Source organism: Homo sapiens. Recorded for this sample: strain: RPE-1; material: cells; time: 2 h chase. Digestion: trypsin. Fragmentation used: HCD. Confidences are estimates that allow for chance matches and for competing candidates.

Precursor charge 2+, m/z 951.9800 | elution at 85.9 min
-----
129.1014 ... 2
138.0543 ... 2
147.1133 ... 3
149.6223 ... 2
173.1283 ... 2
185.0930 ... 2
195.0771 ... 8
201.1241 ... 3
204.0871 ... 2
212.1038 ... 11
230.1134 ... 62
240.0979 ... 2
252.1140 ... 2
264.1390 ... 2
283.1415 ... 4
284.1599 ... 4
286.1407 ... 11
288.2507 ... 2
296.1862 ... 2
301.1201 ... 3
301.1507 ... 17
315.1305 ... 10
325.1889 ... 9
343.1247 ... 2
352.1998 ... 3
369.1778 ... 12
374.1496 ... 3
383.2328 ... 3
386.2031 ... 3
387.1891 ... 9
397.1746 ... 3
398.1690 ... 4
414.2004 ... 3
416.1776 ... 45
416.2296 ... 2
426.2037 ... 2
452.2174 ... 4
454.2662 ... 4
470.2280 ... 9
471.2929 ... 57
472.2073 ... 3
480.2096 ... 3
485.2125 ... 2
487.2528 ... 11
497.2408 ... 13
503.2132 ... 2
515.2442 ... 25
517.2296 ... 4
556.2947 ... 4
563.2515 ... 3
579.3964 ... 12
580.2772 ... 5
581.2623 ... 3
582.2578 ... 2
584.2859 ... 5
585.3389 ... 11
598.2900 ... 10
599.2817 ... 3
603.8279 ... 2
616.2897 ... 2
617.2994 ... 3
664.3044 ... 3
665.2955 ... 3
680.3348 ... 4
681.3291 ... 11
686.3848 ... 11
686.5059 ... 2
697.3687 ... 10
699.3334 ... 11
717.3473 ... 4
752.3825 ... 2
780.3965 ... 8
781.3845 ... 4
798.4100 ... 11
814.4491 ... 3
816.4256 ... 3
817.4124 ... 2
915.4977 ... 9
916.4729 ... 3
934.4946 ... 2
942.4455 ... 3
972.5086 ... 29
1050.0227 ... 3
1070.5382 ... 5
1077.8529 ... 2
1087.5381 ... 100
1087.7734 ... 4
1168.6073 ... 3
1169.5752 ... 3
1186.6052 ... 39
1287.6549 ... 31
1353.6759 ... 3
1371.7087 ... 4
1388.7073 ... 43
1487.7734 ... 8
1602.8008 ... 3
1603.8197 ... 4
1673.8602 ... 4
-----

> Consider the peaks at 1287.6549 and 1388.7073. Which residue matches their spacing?
Delta = 101.0524; match: threonine (T) (residue mass 101.0477).

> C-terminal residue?
Lysine, symbol K.

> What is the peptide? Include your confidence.
TQADVTTVN(+0.98)GTQTNPNIK
Estimated probability: 99%

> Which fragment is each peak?
129.1014,y1-H2O
147.1133,y1
173.1283,int VT-CO
201.1241,int VT
212.1038,b2-H2O
230.1134,b2
283.1415,b3-H2O
286.1407,int ADV
301.1507,b3
315.1305,int QAD
325.1889,int PNI
387.1891,int ADVT
398.1690,b4-H2O
414.2004,int QADV
416.1776,b4
454.2662,y4-NH3
471.2929,y4
487.2528,a5
497.2408,b5-H2O
515.2442,b5
585.3389,y5
598.2900,b6-H2O
616.2897,b6
686.3848,y6
699.3334,b7-H2O
717.3473,b7
798.4100,b8-H2O
814.4491,y7
816.4256,b8
915.4977,y8
972.5086,y9
1087.5381,y10
1168.6073,y11-H2O
1169.5752,y11-NH3
1186.6052,y11
1287.6549,y12
1388.7073,y13
1487.7734,y14
1602.8008,y15
1673.8602,y16

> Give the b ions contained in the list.
b2, b3, b4, b5, b6, b7 and b8.